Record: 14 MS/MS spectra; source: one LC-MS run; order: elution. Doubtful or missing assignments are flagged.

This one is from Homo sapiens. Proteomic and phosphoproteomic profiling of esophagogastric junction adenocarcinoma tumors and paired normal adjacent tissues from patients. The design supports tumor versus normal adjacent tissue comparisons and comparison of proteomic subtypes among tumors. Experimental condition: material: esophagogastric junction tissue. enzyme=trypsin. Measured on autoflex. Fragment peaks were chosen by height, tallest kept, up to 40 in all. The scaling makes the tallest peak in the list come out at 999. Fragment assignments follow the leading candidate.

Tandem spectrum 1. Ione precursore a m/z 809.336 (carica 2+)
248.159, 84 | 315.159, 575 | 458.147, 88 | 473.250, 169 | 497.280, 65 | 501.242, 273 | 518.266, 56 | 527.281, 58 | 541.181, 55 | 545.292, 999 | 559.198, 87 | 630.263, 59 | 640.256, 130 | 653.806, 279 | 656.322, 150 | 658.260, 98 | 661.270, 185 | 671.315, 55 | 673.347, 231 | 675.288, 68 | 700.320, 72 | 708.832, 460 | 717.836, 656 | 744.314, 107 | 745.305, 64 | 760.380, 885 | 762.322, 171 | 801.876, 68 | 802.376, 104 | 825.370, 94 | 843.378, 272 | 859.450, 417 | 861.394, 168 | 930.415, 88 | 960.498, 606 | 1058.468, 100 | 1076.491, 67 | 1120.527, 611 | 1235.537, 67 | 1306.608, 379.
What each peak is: none
First choice: NYDGDVQSDSVAQGY, probability 55%

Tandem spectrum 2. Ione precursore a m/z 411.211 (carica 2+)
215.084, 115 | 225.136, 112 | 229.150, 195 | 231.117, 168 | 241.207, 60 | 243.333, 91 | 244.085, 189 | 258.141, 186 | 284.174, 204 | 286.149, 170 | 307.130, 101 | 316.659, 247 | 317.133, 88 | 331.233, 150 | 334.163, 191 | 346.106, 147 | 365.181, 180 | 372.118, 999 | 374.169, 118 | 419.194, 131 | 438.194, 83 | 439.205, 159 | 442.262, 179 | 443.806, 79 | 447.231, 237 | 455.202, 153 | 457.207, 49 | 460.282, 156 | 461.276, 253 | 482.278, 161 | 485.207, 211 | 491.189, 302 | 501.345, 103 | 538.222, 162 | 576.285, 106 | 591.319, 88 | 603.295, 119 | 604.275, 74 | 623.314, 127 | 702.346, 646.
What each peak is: 231.117 (b2); 331.233 (y3); 334.163 (a3); 442.262 (y4-H2O); 460.282 (y4); 491.189 (b4); 576.285 (a5); 591.319 (y5); 604.275 (b5)
First choice: FT(-h2o)MELAK, probability 85%
Order taken from the database: F1-T2, A6-K7

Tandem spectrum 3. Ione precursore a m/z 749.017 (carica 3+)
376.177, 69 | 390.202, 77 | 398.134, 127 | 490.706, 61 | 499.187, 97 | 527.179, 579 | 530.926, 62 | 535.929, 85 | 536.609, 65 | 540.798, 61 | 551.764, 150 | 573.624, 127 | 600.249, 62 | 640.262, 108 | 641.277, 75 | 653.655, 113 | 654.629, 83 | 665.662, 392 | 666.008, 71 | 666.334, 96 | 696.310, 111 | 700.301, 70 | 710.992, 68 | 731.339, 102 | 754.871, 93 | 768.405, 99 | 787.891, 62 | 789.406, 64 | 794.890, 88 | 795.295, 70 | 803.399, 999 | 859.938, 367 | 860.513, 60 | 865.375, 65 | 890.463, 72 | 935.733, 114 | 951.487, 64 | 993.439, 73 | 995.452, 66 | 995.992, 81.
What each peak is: 390.202 (internal-FEL); 398.134 (b3); 499.187 (a4); 527.179 (b4); 640.262 (b5); 665.662 (y17+++); 696.310 (b12++); 754.871 (y13++); 794.890 (y14-NH3++); 803.399 (y14++); 859.938 (y15++); 951.487 (y8)
First choice: C(triox)VFELPAENDKPHDVEINK, probability 40%

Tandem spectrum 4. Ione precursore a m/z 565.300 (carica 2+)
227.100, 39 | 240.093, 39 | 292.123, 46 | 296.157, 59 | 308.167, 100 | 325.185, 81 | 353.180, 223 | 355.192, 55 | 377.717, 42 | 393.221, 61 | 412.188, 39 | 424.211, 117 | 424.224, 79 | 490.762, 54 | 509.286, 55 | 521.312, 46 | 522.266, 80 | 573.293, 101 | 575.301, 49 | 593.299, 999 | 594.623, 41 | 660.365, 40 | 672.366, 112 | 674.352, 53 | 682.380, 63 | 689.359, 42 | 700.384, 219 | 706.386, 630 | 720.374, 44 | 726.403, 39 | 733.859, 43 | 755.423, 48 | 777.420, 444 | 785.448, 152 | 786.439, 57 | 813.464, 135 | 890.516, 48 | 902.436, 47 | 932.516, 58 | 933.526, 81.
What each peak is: 240.093 (b2); 325.185 (a3); 353.180 (b3); 393.221 (y3); 424.224 (b4); 522.266 (y4); 575.301 (y5-H2O); 593.299 (y5); 689.359 (y6-NH3); 706.386 (y6); 777.420 (y7); 890.516 (y8)
First choice: (pyro)-EQLAIAEFAR, probability 75%

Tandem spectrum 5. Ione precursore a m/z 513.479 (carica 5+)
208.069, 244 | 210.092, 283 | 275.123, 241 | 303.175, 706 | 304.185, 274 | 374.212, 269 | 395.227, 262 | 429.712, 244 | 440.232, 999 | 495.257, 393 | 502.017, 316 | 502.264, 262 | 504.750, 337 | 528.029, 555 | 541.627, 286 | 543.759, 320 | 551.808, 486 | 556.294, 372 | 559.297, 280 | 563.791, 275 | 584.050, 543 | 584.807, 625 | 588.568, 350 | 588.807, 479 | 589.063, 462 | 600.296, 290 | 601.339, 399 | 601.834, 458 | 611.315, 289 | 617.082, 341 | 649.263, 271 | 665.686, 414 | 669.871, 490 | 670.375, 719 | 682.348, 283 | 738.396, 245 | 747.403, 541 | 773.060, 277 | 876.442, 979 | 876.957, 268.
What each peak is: 303.175 (y2); 429.712 (y7-H2O++); 440.232 (y3); 541.627 (y14+++); 551.808 (y9++); 601.339 (y10++); 665.686 (y17+++); 669.871 (y11++); 670.375 (y11++ 13C); 747.403 (y6); 876.442 (y7)
First choice: VIELNKDENVAHVLLEGLHHQR, probability 90%
Taxon: Homo sapiens
Order taken from the database: V1-N5, K6-E8, N9-A11, G17-H19, Q21-R22

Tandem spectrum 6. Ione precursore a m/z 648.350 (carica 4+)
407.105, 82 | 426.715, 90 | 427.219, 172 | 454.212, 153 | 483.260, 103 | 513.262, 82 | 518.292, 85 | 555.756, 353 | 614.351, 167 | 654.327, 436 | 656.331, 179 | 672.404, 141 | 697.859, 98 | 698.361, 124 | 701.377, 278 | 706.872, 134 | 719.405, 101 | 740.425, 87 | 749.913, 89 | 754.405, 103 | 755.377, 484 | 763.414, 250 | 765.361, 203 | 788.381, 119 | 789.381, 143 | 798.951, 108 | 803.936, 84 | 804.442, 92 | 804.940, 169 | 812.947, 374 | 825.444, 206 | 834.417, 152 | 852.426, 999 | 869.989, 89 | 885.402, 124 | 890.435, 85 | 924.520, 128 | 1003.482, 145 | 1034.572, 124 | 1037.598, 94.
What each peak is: 426.715 (y7++); 427.219 (y7++ 13C); 454.212 (y3); 483.260 (y8++); 614.351 (b6); 654.327 (y5); 697.859 (b14-H2O++); 698.361 (b14-NH3++); 701.377 (b7); 706.872 (b14++); 754.405 (b15-H2O++); 755.377 (y6); 763.414 (b15++); 803.936 (b16-H2O++); 804.442 (b16-NH3++); 804.940 (b16-NH3++ 13C); 812.947 (b16++); 834.417 (y7-H2O); 852.426 (y7)
First choice: STKPSLSPSKPQSSLVIPTSLFC(cam)K at M+1, probability 90%
Taxon: Homo sapiens
Order taken from the database: S1-L6, P8-S14, S20-L21, F22-K24

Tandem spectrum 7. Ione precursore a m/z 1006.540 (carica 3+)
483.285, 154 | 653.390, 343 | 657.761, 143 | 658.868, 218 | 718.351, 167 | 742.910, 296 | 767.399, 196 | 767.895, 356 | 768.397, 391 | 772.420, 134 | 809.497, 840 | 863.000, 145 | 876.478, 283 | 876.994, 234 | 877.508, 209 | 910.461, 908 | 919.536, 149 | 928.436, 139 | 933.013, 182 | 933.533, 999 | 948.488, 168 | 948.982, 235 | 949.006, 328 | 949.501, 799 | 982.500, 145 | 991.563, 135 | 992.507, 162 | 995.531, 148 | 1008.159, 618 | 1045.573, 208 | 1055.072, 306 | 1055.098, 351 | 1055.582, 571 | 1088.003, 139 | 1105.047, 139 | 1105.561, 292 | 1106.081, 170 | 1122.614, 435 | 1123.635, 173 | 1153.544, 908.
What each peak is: 483.285 (b5); 653.390 (b7); 658.868 (b13++); 742.910 (b15++); 767.399 (y16++); 767.895 (y16++ 13C); 768.397 (y16++ 13C2); 809.497 (b8); 876.478 (b18++); 910.461 (y9); 933.013 (b19++); 948.488 (y20++); 948.982 (y20++ 13C); 1045.573 (b22-H2O++); 1105.047 (y23++); 1122.614 (b11); 1153.544 (y12)
First choice: GLLAQGLRPESPPPAGPLLN(deam)GAPAGESPQPK, probability 85%
Taxon: Homo sapiens
Order taken from the database: G1-Q5, G6-L7, P9-S11, P14-A15, G16-L18, N20-A22, P23-K31

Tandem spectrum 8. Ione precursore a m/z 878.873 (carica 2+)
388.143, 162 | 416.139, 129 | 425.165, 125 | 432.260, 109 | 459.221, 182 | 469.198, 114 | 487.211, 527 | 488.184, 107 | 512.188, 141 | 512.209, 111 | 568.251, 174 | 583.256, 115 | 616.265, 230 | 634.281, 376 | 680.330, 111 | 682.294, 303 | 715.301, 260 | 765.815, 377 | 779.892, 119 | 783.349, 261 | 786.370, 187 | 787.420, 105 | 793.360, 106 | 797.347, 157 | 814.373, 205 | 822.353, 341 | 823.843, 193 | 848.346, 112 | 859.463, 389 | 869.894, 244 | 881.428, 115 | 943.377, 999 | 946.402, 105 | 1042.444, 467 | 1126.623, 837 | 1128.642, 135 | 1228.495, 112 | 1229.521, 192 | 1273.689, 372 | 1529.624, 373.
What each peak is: 512.209 (b5-NH3); 568.251 (y4); 682.294 (y5); 715.301 (b6); 783.349 (y6); 797.347 (b7-NH3); 814.373 (b7); 943.377 (y7); 1042.444 (y8); 1529.624 (y12)
First choice: NIN(deam)DAWVC(cam)TNDMFR, probability 80%

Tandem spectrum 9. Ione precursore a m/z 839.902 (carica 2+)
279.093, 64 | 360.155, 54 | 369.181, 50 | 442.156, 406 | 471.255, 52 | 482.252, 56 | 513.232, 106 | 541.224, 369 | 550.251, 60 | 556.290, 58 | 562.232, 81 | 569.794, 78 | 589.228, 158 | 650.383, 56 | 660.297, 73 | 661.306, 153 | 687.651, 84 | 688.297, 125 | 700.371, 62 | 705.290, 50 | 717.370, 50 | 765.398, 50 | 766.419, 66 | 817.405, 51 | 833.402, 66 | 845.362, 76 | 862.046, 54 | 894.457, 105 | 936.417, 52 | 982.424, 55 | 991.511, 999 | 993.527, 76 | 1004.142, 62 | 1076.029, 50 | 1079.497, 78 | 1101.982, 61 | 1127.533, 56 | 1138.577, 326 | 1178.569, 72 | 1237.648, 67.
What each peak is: 279.093 (b2); 442.156 (b3); 513.232 (a4); 541.224 (b4); 569.794 (y10++); 650.383 (y6); 688.297 (b5); 894.457 (y8); 991.511 (y9); 1138.577 (y10); 1237.648 (y11)
First choice: YDYVFPEN(deam)GLVAYK, probability 85%
Taxon: Homo sapiens
Order taken from the database: Y1-D2, E7-N8, G9-K14

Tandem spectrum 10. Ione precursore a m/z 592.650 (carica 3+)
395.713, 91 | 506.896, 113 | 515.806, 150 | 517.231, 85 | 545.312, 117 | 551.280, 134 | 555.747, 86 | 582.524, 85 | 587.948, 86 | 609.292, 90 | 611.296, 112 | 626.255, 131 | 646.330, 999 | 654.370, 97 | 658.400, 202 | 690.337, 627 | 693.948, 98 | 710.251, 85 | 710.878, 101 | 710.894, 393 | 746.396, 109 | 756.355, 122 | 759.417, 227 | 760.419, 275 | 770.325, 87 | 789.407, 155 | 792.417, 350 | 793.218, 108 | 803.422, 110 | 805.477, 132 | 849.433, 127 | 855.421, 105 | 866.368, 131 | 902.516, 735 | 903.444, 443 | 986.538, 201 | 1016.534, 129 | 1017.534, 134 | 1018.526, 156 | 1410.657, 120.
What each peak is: 646.330 (y5); 690.337 (b5); 759.417 (y6); 760.419 (y6 13C); 789.407 (b6); 792.417 (b13-NH3++); 903.444 (b7); 986.538 (y8); 1016.534 (b8); 1017.534 (b8 13C)
First choice: C(cam)RPYLVNLLPC(cam)LTR at M+1, probability 90%
Taxon: Homo sapiens
Order taken from the database: C1-L5, P10-R14

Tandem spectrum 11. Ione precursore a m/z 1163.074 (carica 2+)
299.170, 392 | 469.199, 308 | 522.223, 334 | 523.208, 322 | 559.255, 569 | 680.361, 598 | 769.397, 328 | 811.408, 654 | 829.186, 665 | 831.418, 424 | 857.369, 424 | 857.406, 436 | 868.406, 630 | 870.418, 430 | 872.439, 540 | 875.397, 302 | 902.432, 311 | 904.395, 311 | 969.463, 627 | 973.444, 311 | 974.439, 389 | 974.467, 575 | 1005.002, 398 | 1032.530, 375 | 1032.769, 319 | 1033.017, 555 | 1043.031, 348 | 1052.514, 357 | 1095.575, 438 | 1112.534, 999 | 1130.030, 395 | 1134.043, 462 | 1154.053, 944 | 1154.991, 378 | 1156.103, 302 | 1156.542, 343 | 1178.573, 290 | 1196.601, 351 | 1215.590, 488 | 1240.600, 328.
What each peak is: 469.199 (b6-H2O); 680.361 (y5); 811.408 (y6); 969.463 (y8); 973.444 (b12); 1032.530 (y21++); 1154.053 (prec-H2O++); 1196.601 (b14-H2O)
First choice: SSSGPAATSGAVLQAATGMYEQLK, probability 60%

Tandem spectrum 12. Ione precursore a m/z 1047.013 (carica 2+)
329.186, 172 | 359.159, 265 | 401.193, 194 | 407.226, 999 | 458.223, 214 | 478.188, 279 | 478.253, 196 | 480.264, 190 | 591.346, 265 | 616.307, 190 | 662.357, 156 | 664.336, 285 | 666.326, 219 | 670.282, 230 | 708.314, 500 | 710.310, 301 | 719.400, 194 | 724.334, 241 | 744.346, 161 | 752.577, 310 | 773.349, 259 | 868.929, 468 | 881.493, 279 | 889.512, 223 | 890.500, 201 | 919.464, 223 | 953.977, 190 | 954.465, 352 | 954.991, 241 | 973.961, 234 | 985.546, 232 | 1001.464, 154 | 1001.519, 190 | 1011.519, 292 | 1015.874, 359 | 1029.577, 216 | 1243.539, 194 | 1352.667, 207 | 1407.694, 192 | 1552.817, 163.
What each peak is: 407.226 (y3); 458.223 (b5); 591.346 (y5); 708.314 (b7); 719.400 (y7); 868.929 (y16++); 953.977 (y18++); 1011.519 (y9)
First choice: ADAVTLDGGFIYEAGLAPYK and a sodium ion in place of a proton (+21.982 Da), position not fixed by the fragments, probability 40%

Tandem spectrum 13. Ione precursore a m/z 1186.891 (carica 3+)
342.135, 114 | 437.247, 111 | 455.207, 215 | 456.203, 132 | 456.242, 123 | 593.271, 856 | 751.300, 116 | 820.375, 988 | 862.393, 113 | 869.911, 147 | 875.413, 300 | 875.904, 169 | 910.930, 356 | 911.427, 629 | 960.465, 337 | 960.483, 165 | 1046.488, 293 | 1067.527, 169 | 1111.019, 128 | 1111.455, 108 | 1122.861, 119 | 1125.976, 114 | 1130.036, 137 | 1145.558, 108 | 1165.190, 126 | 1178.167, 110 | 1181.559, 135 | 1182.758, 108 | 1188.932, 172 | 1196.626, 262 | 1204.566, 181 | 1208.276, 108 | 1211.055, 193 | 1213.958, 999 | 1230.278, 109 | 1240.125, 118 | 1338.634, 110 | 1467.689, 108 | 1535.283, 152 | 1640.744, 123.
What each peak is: none
First choice: no peptide assigned

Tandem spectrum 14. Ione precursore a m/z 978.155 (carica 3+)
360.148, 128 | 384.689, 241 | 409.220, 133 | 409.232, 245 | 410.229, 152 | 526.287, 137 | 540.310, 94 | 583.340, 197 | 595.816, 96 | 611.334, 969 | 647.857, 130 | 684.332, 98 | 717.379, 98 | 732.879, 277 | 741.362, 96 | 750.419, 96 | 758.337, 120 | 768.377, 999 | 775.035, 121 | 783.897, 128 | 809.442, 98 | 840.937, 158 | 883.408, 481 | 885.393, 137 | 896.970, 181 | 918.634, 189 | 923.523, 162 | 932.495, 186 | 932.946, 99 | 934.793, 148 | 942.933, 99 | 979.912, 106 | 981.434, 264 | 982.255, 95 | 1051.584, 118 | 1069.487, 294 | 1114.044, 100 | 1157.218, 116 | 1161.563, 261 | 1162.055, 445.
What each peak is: 384.689 (y6++); 409.232 (y3); 768.377 (y6); 809.442 (b8); 883.408 (y7); 1069.487 (y8); 1161.563 (y21++); 1162.055 (y21++ 13C)
First choice: LPDTALPTLQN(deam)GAAVTDLAWDPFDPHR, probability 50%; LPDTALPTLQ(deam)NGAAVTDLAWDPFDPHR, probability 5%
Same sequence; the site is what is uncertain.